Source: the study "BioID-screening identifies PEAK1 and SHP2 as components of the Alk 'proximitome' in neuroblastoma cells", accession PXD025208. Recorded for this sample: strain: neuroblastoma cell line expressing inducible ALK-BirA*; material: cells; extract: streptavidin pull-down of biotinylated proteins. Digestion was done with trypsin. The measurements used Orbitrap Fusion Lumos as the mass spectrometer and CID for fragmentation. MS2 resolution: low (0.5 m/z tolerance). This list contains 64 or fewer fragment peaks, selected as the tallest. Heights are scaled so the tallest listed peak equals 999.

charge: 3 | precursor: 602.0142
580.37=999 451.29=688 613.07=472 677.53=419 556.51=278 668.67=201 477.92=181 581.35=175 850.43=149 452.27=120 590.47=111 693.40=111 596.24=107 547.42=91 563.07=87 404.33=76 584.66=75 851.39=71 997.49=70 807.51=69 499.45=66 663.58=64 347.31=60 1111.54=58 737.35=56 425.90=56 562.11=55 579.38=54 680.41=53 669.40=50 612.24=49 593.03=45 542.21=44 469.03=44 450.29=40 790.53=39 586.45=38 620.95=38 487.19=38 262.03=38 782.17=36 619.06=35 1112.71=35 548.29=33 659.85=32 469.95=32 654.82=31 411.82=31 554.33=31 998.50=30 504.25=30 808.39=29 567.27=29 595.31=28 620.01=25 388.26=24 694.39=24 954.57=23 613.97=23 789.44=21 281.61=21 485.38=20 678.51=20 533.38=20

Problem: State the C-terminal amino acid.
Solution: K = lysine.

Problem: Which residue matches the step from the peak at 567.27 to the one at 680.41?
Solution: The interval measures 113.14 and matches leucine or isoleucine (L/I), residue mass 113.08.

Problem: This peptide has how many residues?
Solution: Length: 14 residues.

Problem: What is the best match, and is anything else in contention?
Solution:
#1 SHGVSVLGIFNLEK[TMTpro]	99%

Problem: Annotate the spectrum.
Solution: y1 (451.29) | y2 (580.37) | y3 (693.40) | y4 (807.51) | y5 (954.57) | y5 2+ (477.92) | y7 2+ (563.07) | b6 (567.27) | b7 (680.41) | b8 (737.35) | b9 (850.43) | b10 (997.49) | b11 (1111.54) | b11 2+ (556.51) | b12 2+ (613.07) | b13 2+ (677.53) | y4-H2O (789.44) | b11-H2O 2+ (547.42) | p-H2O 3+ (596.24) | y1 iso1 (452.27) | y2 iso1 (581.35) | y3 iso1 (694.39) | y4 iso1 (808.39) | b9 iso1 (851.39) | b10 iso1 (998.50) | b11 iso1 (1112.71)